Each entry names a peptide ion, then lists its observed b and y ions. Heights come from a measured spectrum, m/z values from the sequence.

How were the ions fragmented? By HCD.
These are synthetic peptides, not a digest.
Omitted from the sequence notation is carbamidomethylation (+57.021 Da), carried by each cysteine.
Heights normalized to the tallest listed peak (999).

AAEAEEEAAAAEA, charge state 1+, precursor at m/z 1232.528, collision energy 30
[143.081,70] b2+
[219.098,40] y2+
[272.124,589] b3+
[343.161,609] b4+
[472.204,490] b5+
[601.246,649] b6+
[730.289,440] b7+
[801.326,999] b8+
[872.363,939] b9+
[943.400,579] b10+
[1014.437,120] b11+

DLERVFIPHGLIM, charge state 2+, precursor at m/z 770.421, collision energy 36
[150.058,10] y1+
[229.118,10] b2+
[263.142,50] y2+
[380.703,30] b6++
[437.245,50] b7++
[485.771,80] b8++
[514.262,30] b4+
[554.301,330] b9++
[570.307,30] y5+
[582.812,999] b10++
[613.330,30] b5+
[639.354,280] b11++
[667.360,90] y6+
[695.896,60] b12++
[760.399,120] b6+
[873.483,480] b7+
[970.536,20] b8+
[1107.595,30] b9+

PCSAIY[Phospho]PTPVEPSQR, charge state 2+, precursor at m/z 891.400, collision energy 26
[175.119,30] y1+
[258.091,210] b2+
[345.123,150] b3+
[416.160,400] b4+
[487.262,490] y4+
[529.244,270] b5+
[616.305,100] y5+
[772.274,480] b6+
[812.426,240] y7+
[970.374,40] b8+
[1010.527,999] y9+
[1166.495,60] b10+
[1253.556,470] y10+
[1295.538,140] b11+
[1366.640,250] y11+
[1524.709,190] y13+

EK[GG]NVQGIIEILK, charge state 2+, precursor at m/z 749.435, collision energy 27
[147.113,190] y1+
[260.197,310] y2+
[372.188,310] b2+
[373.281,210] y3+
[486.231,180] b3+
[502.324,300] y4+
[563.299,40] b9++
[585.299,120] b4+
[615.408,360] y5+
[619.841,30] b10++
[676.383,20] b11++
[684.914,110] y11++
[713.358,100] b5+
[728.492,110] y6+
[785.513,989] y7+
[883.463,80] b7+
[913.572,999] y8+
[996.547,50] b8+
[1012.640,420] y9+
[1125.590,100] b9+
[1126.683,979] y10+
[1238.674,130] b10+
[1351.758,50] b11+

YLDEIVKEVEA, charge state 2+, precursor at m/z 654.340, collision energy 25
[219.098,210] y2+
[277.155,509] b2+
[318.166,40] y3+
[392.182,230] b3+
[447.209,30] y4+
[495.761,130] b8++
[521.224,270] b4+
[545.295,80] b9++
[572.808,20] y10++
[575.304,310] y5+
[609.816,190] b10++
[634.308,200] b5+
[674.372,470] y6+
[733.377,180] b6+
[787.456,230] y7+
[861.472,40] b7+
[916.499,180] y8+
[990.514,360] b8+
[1031.526,999] y9+
[1089.583,659] b9+
[1144.610,90] y10+
[1218.625,80] b10+